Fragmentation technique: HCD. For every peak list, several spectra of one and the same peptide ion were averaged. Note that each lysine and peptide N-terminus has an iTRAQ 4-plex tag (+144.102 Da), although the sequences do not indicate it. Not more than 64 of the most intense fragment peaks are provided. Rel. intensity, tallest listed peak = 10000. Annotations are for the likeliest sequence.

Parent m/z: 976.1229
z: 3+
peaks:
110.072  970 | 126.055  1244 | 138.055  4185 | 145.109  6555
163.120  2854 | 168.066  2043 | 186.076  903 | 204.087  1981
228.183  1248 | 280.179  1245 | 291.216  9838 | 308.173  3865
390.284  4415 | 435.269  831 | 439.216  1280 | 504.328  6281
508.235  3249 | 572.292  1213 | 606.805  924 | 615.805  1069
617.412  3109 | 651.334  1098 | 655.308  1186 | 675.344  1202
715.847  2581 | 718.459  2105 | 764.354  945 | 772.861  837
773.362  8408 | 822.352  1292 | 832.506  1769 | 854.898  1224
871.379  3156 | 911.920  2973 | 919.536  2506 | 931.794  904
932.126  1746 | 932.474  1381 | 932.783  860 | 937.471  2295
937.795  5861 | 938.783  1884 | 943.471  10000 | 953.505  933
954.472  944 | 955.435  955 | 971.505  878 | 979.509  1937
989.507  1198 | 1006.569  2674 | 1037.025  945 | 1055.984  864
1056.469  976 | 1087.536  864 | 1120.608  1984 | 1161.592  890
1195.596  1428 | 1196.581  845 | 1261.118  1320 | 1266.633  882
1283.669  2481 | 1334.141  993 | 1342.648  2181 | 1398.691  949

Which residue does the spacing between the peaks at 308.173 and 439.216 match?
Gap 131.043: methionine (M), residue mass 131.040.

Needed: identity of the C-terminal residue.
The residue is lysine (K).

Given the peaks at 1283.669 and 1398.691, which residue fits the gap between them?
Taking the difference yields 115.022, in agreement with aspartate (D), residue mass 115.027.

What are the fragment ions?
145.109 tag ion
280.179 a1
291.216 y1
308.173 b1
390.284 y2
439.216 b2
504.328 y3
508.235 b3-H3PO4
572.292 b7-H3PO4²⁺
615.805 b8-H3PO4²⁺
617.412 y4
651.334 b9-H3PO4²⁺
655.308 b4-H3PO4
715.847 b10-H3PO4²⁺
718.459 y5
773.362 b11-H3PO4²⁺
822.352 b11²⁺
832.506 y6
854.898 b12-H3PO4²⁺
871.379 b6-H3PO4
911.920 b13-H3PO4²⁺
919.536 y7
943.471 precursor-H3PO4³⁺
955.435 b14-H3PO4²⁺
979.509 y15²⁺
1006.569 y8
1037.025 y16²⁺
1120.608 y9
1195.596 y19-H3PO4²⁺
1261.118 y20-H3PO4²⁺
1283.669 y10
1398.691 y11

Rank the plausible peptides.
{"YMS(ph)FTDKSAEDYNSSNTLNVK": "95%"}

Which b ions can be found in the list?
b1, b2 and b11.

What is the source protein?
Serine/threonine-protein kinase PAK 1 (Pak1, O88643), residues 142 to 162.

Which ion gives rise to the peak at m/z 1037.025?
The signal at m/z 1037.025 corresponds to y16²⁺, namely the last 16 residues (DKSAEDYNSSNTLNVK), charge 2+.